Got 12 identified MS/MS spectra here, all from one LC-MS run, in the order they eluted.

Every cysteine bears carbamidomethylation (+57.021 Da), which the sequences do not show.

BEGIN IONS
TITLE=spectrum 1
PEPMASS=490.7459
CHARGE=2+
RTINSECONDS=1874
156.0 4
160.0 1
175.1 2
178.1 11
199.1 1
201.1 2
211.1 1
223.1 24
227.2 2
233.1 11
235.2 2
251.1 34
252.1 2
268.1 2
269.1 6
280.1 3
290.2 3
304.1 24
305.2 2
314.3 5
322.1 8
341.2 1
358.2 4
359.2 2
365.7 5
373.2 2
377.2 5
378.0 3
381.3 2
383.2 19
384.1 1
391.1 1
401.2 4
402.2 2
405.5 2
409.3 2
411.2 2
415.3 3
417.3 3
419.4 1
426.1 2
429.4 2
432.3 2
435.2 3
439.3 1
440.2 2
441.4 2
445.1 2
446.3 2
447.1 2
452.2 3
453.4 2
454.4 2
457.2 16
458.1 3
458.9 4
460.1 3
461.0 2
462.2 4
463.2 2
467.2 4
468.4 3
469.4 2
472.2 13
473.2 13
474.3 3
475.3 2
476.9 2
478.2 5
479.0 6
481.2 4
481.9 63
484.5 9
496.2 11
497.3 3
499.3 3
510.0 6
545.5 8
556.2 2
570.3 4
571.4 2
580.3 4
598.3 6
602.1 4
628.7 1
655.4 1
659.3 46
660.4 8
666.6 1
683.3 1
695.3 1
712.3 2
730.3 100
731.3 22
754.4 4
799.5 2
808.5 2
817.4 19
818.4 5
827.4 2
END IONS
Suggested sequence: YSAYLNIH [high, 99%]
Elemental formula: C46H65N11O13
Specificity: one end was not made by the enzyme
Fragment assignments: y1 = 156.0, a2 = 223.1, b2-H2O = 233.1, b2 = 251.1, y2 = 269.1, b3-H2O = 304.1, b3 = 322.1, y3 = 383.2, y3 iso1 = 384.1, a4 = 457.2, b4-H2O = 467.2, p-H2O 2+ = 481.9, y4 = 496.2, y4 iso1 = 497.3, b5-H2O = 580.3, b5 = 598.3, y5 = 659.3, y5 iso1 = 660.4, y6 = 730.3, y6 iso1 = 731.3, y7 = 817.4, y7 iso1 = 818.4

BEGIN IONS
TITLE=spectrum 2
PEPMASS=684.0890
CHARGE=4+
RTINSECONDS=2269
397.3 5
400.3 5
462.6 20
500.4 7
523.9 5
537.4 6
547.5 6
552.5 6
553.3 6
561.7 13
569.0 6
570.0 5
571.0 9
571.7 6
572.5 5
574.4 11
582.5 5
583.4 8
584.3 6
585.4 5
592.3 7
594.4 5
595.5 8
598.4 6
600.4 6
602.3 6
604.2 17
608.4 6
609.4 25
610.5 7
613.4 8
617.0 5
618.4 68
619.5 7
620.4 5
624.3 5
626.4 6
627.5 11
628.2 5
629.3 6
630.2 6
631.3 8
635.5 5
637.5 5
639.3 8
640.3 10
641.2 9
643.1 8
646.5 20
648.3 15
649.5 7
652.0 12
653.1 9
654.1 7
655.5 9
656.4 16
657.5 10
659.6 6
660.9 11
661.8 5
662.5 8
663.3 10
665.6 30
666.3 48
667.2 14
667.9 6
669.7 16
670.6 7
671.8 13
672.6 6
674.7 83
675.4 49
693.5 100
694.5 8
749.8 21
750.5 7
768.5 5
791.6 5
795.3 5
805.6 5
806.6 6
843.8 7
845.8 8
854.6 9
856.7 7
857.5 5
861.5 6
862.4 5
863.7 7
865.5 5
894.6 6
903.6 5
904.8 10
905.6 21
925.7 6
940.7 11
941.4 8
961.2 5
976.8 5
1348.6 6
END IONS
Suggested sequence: TAM[Oxidation]SSHFTQDLLPEQGIQDAFPKR [high, 99%]
Elemental formula: C119H185N33O39S
Specificity: one end was not made by the enzyme
Fragment assignments: y3 = 400.3, y12 3+ = 462.6, b10 2+ = 561.7, y5 = 618.4, y5 iso1 = 619.5, b6 = 631.3, b12 2+ = 674.7, y12 2+ = 693.5, y13 2+ = 749.8, y14 2+ = 806.6, y22 3+ = 854.6, y7 = 861.5, b12 = 1348.6

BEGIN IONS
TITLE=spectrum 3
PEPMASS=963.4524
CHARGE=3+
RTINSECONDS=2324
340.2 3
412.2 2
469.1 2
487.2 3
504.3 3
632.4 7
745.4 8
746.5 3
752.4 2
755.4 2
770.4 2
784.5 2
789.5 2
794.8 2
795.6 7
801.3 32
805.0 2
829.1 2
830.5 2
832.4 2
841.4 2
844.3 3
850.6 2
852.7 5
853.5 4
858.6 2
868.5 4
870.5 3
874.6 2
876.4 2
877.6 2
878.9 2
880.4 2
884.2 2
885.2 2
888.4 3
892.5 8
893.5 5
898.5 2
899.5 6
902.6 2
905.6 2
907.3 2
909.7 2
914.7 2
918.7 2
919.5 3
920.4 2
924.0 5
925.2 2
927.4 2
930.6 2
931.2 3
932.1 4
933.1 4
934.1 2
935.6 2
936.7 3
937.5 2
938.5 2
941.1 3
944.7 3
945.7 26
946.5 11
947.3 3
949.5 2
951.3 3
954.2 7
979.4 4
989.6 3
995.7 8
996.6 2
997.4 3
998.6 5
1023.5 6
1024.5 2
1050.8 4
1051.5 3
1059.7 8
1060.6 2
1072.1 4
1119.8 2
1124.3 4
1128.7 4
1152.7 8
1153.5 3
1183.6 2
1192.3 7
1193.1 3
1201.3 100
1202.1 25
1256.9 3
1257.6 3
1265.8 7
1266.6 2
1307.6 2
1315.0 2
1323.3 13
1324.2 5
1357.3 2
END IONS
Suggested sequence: ELDEPGEQVSVHTGEQEMFLQETVR selected as M+1 [high, 99%]
Elemental formula: C122H191N33O46S
Fragment assignments: b3-H2O = 340.2, y4 = 504.3, y5 = 632.4, y6 = 745.4, y6 iso1 = 746.5, y13 2+ = 784.5, y21 3+ = 801.3, b16 2+ = 868.5, y7 = 892.5, y16 2+ = 945.7, b9-H2O = 979.4, y17 2+ = 995.7, b9 = 997.4, b18 2+ = 998.6, y8 = 1023.5, y8 iso1 = 1024.5, b19 2+ = 1072.1, y20 2+ or y9 = 1152.7, y21 2+ = 1201.3, b23 2+ = 1307.6, y23 2+ = 1323.3

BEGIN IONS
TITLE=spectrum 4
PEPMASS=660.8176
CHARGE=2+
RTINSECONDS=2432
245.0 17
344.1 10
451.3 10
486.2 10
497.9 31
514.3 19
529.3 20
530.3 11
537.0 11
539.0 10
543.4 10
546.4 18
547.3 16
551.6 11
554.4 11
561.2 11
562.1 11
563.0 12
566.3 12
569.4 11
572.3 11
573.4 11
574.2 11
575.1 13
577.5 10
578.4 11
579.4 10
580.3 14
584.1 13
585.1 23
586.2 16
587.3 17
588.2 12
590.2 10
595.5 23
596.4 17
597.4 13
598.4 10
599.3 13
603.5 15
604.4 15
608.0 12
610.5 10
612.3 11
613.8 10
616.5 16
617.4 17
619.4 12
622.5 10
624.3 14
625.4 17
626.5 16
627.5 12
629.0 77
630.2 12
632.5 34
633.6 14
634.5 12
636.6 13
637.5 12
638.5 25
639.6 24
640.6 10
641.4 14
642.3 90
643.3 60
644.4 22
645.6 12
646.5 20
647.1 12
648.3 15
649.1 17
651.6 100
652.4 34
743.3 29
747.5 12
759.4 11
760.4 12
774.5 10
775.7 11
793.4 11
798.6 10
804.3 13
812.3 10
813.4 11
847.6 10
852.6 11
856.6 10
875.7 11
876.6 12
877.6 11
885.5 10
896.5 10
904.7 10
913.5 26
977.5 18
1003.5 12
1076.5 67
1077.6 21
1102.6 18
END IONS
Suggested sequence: PM[Oxidation]YGLYEYLR [high, 99%]
Elemental formula: C62H89N13O17S
Specificity: one end was not made by the enzyme
Fragment assignments: b2 = 245.0, y3 = 451.3, b5 = 578.4, y4 = 580.3, p-H2O 2+ = 651.6, y5 = 743.3, y6 = 856.6, y7 = 913.5, y8 = 1076.5, y8 iso1 = 1077.6

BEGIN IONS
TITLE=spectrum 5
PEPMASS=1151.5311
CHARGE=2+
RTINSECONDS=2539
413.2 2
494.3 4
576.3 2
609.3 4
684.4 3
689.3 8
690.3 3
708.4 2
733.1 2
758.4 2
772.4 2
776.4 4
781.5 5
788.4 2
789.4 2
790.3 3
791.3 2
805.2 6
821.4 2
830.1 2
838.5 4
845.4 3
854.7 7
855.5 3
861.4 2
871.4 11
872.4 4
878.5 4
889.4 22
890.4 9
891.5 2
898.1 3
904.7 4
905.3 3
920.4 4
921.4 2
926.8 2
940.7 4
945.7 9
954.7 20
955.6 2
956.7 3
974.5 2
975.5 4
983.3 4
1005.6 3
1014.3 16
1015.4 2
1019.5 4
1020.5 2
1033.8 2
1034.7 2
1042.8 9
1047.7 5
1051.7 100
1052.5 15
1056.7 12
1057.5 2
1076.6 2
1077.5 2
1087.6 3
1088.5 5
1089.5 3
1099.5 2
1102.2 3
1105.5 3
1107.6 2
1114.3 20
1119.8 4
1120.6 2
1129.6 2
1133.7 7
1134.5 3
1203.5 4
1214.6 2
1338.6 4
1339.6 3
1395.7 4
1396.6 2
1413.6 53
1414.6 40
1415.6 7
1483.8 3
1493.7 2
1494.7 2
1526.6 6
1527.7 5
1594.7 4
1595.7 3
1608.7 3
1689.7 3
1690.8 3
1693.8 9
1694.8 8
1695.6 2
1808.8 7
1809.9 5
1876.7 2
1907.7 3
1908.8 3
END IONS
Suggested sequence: VTPEGEYIPLDHQDVDVGFDG [high, 99%]
Elemental formula: C102H148N24O37
Specificity: one end was not made by the enzyme
Fragment assignments: y5 = 494.3, y6 = 609.3, y7 = 708.4, b7-H2O = 758.4, b7 = 776.4, y15 2+ = 845.4, a8 = 861.4, b8-H2O = 871.4, b8-H2O iso1 = 872.4, b8 = 889.4, b8 iso1 = 890.4, b17 2+ = 954.7, y19 2+ = 1051.7, b19 2+ = 1056.7, y10 = 1088.5, y10 iso1 = 1089.5, b10 = 1099.5, b20 2+ = 1114.3, y11 = 1203.5, b11 = 1214.6, y13-H2O = 1395.7, y13 = 1413.6, y13 iso1 = 1414.6, y14 = 1526.6, y14 iso1 = 1527.7, b14 = 1594.7, b14 iso1 = 1595.7, y15 = 1689.7, y15 iso1 = 1690.8, b15 = 1693.8, b15 iso1 = 1694.8, b16 = 1808.8, b16 iso1 = 1809.9, b17 = 1907.7, b17 iso1 = 1908.8

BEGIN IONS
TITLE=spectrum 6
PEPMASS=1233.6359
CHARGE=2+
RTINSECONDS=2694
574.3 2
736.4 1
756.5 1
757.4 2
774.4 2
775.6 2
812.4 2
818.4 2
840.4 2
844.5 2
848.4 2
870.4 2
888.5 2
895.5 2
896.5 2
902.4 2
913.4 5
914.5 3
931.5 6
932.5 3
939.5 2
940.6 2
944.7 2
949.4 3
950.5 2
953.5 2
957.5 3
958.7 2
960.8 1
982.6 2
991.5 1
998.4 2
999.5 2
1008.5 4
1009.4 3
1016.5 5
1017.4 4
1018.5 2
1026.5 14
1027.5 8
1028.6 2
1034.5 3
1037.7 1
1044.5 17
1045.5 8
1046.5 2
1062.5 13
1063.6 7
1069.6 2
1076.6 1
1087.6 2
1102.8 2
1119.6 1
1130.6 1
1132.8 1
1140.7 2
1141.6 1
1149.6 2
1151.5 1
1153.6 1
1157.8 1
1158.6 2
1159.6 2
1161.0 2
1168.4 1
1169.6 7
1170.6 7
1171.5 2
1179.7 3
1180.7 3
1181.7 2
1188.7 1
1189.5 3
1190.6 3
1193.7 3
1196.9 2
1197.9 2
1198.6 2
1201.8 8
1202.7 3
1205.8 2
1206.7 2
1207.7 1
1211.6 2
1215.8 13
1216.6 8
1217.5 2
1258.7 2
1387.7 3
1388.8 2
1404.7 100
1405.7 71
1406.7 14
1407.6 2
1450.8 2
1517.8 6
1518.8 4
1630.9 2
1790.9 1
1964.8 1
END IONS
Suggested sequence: SSLTLSSCLIPQYNQEASVLQK [high, 99%]
Elemental formula: C106H176N28O37S
Specificity: one end was not made by the enzyme
Fragment assignments: y7-NH3 = 757.4, y8 = 902.4, b9-H2O = 931.5, b9-H2O iso1 = 932.5, y16 2+ = 939.5, b9 = 949.4, b9 iso1 = 950.5, y9 = 1016.5, y9 iso1 = 1017.4, a10 = 1034.5, b10-H2O = 1044.5, b10-H2O iso1 = 1045.5, b10 = 1062.5, b10 iso1 = 1063.6, b11 = 1159.6, y10 = 1179.7, y10 iso1 = 1180.7, y12-NH3 = 1387.7, y12-NH3 iso1 = 1388.8, y12 = 1404.7, y12 iso1 = 1405.7, y13 = 1517.8, y13 iso1 = 1518.8

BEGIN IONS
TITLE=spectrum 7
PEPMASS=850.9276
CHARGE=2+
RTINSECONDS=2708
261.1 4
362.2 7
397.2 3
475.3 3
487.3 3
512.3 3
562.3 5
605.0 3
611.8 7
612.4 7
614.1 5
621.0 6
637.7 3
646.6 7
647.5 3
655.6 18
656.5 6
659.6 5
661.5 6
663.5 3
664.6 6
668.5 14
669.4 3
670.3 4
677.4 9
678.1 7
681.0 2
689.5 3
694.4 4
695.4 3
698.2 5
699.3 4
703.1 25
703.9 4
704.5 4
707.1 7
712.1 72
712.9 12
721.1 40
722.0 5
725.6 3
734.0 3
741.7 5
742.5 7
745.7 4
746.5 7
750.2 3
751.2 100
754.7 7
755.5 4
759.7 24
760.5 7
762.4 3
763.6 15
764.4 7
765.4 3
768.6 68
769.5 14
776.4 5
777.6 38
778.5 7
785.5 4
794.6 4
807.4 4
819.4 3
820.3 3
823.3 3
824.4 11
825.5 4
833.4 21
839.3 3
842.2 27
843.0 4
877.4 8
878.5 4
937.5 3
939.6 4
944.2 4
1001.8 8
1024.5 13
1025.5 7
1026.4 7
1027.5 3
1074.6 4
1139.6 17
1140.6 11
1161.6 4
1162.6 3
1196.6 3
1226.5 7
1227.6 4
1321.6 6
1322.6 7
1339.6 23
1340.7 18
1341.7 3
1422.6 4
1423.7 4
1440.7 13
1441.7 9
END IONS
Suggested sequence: LSPNQSHLFDSLTLE [high, 99%]
Elemental formula: C75H117N19O26
Specificity: one end was not made by the enzyme
Fragment assignments: y2 = 261.1, y3 = 362.2, y4 = 475.3, a5 = 512.3, y5 = 562.3, y6 = 677.4, b13-H2O 2+ = 712.1, b13 2+ = 721.1, b7-H2O = 746.5, y13 2+ = 751.2, b7 = 764.4, b7 iso1 = 765.4, b14-H2O 2+ = 768.6, b14 2+ = 777.6, y7 = 824.4, y7 iso1 = 825.5, p-H2O 2+ = 842.2, b8 = 877.4, b8 iso1 = 878.5, y8 = 937.5, b9 = 1024.5, b9 iso1 = 1025.5, y9 = 1074.6, b10 = 1139.6, b10 iso1 = 1140.6, y10 = 1161.6, y10 iso1 = 1162.6, b11 = 1226.5, b11 iso1 = 1227.6, b12-H2O = 1321.6, b12-NH3 = 1322.6, b12 = 1339.6, b12 iso1 = 1340.7, b13-H2O = 1422.6, b13 = 1440.7, b13 iso1 = 1441.7

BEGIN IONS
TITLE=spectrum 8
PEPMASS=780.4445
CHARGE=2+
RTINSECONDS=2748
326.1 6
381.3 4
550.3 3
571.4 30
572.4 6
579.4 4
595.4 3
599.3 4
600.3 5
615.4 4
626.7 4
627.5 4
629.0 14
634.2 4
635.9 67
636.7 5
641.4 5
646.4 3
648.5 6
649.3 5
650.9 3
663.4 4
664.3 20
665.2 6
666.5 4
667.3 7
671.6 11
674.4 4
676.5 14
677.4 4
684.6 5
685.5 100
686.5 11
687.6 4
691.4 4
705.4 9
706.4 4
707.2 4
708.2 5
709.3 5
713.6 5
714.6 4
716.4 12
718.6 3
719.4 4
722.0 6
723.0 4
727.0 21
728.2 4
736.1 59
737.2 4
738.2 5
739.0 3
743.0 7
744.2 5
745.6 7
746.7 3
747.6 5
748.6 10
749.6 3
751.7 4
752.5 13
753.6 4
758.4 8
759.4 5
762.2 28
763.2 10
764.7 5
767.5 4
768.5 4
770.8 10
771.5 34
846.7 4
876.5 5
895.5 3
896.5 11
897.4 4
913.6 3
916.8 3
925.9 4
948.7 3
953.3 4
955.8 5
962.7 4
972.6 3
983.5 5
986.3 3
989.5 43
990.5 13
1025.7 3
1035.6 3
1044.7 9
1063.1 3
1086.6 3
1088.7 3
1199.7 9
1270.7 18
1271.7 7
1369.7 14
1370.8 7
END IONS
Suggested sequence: VLNHLSPDLPLAVTA [high, 99%]
Elemental formula: C71H118N18O21
Specificity: one end was not made by the enzyme
Fragment assignments: y6 = 571.4, y6 iso1 = 572.4, b12 2+ = 635.9, b6-H2O = 646.4, b6 = 664.3, b6 iso1 = 665.2, y7-H2O = 666.5, b13-H2O 2+ = 676.5, b13 2+ = 685.5, b14-H2O 2+ = 727.0, b14 2+ = 736.1, p-H2O 2+ = 771.5, b8 = 876.5, y9 = 896.5, y9 iso1 = 897.4, b9-NH3 = 972.6, y10 = 983.5, b9 = 989.5, b9 iso1 = 990.5, b10 = 1086.6, b11 = 1199.7, b12 = 1270.7, b12 iso1 = 1271.7, b13 = 1369.7, b13 iso1 = 1370.8

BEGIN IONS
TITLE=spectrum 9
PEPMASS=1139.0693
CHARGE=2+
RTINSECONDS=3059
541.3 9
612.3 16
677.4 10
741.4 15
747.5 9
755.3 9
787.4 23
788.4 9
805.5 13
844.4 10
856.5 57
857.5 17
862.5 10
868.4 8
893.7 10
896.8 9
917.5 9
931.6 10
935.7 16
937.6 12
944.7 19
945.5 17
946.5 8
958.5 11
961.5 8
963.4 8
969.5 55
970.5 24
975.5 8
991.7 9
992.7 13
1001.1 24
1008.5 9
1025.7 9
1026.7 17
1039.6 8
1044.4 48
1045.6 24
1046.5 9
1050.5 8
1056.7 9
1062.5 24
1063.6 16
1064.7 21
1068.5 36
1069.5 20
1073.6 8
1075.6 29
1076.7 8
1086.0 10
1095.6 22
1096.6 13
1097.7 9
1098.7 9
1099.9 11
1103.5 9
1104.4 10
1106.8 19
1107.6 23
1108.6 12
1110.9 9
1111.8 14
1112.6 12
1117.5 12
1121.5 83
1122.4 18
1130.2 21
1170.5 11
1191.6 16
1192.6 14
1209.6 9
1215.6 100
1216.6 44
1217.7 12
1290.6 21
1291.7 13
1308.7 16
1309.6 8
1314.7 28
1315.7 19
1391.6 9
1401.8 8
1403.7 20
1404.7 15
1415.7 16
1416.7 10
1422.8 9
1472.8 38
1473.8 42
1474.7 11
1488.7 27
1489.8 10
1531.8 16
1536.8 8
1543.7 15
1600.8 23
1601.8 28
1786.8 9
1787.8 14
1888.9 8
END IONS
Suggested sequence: YLLTGEGAGTVFVIDEATGNIH [high, 99%]
Elemental formula: C102H157N25O34
Specificity: one end was not made by the enzyme
Fragment assignments: y5 = 541.3, y6 = 612.3, b6 = 677.4, y7 = 741.4, b8-H2O = 787.4, b8-H2O iso1 = 788.4, b8 = 805.5, b9-H2O = 844.4, y8 = 856.5, y8 iso1 = 857.5, b9 = 862.5, y19 2+ = 944.7, b10 = 963.4, y9 = 969.5, y9 iso1 = 970.5, y20 2+ = 1001.1, y10-H2O = 1050.5, b11 = 1062.5, b11 iso1 = 1063.6, y10 = 1068.5, y10 iso1 = 1069.5, p-H2O 2+ = 1130.2, b12-H2O = 1191.6, b12-H2O iso1 = 1192.6, b12 = 1209.6, y11 = 1215.6, y11 iso1 = 1216.6, b13-H2O = 1290.6, b13-H2O iso1 = 1291.7, b13 = 1308.7, b13 iso1 = 1309.6, y12 = 1314.7, y12 iso1 = 1315.7, b14-H2O = 1403.7, b14-H2O iso1 = 1404.7, y13 = 1415.7, y13 iso1 = 1416.7, y14 = 1472.8, y14 iso1 = 1473.8, b15 = 1536.8, y15 = 1543.7, y16 = 1600.8, y16 iso1 = 1601.8, y18 = 1786.8

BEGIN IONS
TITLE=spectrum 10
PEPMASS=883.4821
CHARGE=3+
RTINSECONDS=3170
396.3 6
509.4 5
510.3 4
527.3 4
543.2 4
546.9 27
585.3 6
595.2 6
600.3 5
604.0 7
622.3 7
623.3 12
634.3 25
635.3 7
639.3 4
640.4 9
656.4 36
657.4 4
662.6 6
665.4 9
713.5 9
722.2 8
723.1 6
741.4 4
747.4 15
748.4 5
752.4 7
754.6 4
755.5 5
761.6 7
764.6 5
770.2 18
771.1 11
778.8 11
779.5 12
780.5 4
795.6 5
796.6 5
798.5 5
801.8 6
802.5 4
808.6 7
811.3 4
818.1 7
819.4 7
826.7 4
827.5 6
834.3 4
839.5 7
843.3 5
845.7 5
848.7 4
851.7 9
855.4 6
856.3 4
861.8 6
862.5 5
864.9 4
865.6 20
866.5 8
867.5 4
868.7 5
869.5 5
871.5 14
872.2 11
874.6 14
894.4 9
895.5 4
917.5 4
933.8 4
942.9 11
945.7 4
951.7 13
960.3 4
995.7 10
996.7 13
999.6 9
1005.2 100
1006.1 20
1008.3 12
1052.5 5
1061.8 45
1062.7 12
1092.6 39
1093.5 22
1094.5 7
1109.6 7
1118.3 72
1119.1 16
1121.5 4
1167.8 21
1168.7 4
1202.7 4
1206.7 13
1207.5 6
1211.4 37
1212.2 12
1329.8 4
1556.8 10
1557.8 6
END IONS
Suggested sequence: LNSVLLPLLHNDLNPTFLPESSSK [high, 99%]
Elemental formula: C120H194N30O37
Specificity: one end was not made by the enzyme
Fragment assignments: b5-H2O = 509.4, b5 = 527.3, y10 2+ = 546.9, b6-NH3 = 623.3, y6 = 634.3, y6 iso1 = 635.3, b6 = 640.4, b12-H2O 2+ = 656.4, b12 2+ = 665.4, b13 2+ = 722.2, y7 = 747.4, y7 iso1 = 748.4, b14-H2O 2+ = 770.2, b14 2+ or y21 3+ = 778.8, b15 2+ = 827.5, y8 = 894.4, y8 iso1 = 895.5, b9-H2O = 945.7, b17 2+ = 951.7, y9 = 995.7, y18 2+ = 1005.2, b18 2+ = 1008.3, y19 2+ = 1061.8, y10 = 1092.6, y10 iso1 = 1093.5, y20 2+ = 1118.3, y21 2+ = 1167.8, y11 = 1206.7, y11 iso1 = 1207.5, y22 2+ = 1211.4, b12 = 1329.8, b14 = 1556.8, b14 iso1 = 1557.8

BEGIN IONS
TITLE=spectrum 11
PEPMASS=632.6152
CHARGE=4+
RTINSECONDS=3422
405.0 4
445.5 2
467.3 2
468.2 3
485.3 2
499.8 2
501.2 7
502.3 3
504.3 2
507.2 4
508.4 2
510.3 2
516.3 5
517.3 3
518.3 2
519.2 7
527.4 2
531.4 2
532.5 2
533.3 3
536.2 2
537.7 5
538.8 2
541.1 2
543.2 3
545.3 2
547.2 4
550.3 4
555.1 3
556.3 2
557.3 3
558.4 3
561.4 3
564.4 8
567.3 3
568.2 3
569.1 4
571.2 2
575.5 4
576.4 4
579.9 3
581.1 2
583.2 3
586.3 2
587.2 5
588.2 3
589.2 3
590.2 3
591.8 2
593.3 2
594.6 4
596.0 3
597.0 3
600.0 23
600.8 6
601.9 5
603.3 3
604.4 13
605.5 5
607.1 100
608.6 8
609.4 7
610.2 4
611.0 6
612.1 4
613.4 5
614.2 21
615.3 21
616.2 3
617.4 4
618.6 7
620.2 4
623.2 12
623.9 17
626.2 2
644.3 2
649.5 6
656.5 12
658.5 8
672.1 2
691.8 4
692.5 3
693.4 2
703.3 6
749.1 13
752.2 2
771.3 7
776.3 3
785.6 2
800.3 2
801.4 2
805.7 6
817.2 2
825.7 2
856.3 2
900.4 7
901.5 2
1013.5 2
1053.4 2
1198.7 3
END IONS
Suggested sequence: ESGFLREVLNAVPVLPHIPALAGK [high, 98%]
Elemental formula: C117H191N31O31
Specificity: one end was not made by the enzyme
Fragment assignments: b10-H2O 2+ = 564.4, b11-H2O 2+ = 600.0, y12 2+ = 607.1, y13 2+ = 656.5, b12 2+ = 658.5, y15 2+ = 749.1

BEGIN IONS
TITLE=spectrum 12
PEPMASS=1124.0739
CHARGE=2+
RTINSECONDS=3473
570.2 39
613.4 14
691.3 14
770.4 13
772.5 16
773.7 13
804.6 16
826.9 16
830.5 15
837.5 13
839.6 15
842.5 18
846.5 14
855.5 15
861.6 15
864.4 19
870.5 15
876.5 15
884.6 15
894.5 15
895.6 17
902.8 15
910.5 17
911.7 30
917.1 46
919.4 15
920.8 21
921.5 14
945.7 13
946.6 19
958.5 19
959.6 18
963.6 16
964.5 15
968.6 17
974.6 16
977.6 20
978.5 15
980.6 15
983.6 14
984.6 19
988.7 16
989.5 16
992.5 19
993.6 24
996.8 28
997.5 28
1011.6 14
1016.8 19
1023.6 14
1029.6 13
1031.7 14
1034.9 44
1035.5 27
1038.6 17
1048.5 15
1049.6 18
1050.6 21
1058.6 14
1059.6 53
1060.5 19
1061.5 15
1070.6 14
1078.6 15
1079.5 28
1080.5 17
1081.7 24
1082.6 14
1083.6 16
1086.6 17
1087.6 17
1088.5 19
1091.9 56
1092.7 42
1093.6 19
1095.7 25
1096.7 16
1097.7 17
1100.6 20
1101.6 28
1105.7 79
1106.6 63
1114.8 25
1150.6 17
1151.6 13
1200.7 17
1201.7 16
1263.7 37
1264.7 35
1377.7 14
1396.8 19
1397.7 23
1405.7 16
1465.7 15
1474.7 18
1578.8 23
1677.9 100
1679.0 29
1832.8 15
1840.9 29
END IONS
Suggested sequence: ITSLPAM[Oxidation]HLGLLSDLVYLDC [high, 99%]
Elemental formula: C100H163N23O31S2
Specificity: one end was not made by the enzyme
Fragment assignments: y4 = 570.2, y16 2+ = 917.1, b9 = 980.6, y9-H2O = 1079.5, y9-H2O iso1 = 1080.5, b11 = 1150.6, b11 iso1 = 1151.6, b12 = 1263.7, b12 iso1 = 1264.7, b14 = 1465.7, b15 = 1578.8, b16 = 1677.9, b16 iso1 = 1679.0, y16 = 1832.8, b17 = 1840.9

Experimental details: Synthetic tryptic peptide pools, 1 h LC gradient, Orbitrap Fusion Lumos, DDA with HCD, ion trap CID, ETD fragmentation methods. Conditions of this sample: run type: standard; material: synthetic tryptic peptide pool. Fragmentation was done with CID. Expect fragment mass errors of up to 0.5 m/z. Source: synthetic peptides.